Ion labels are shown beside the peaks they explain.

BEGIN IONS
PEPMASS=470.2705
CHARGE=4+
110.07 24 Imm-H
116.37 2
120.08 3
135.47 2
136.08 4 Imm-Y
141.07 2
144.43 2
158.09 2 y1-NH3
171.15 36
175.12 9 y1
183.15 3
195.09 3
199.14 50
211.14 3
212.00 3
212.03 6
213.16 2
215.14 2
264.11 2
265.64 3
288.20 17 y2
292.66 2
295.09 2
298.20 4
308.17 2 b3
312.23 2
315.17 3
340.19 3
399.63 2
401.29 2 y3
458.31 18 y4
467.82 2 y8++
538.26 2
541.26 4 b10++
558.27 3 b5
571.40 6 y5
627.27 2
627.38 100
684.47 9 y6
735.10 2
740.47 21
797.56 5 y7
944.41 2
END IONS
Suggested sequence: LGHSYVGTEHILLGLIR
Assignment confidence: firm
Mods: none
Formula: C86H140N24O23
Intensity explained: 28%
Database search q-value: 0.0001
Neutral mass: 1877.053 Da

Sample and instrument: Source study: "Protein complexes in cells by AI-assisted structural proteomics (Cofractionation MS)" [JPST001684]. Origin (species): Bacillus subtilis subsp. subtilis str. 168. Sample conditions: strain: 168. Digested with trypsin. Data were collected on Q Exactive.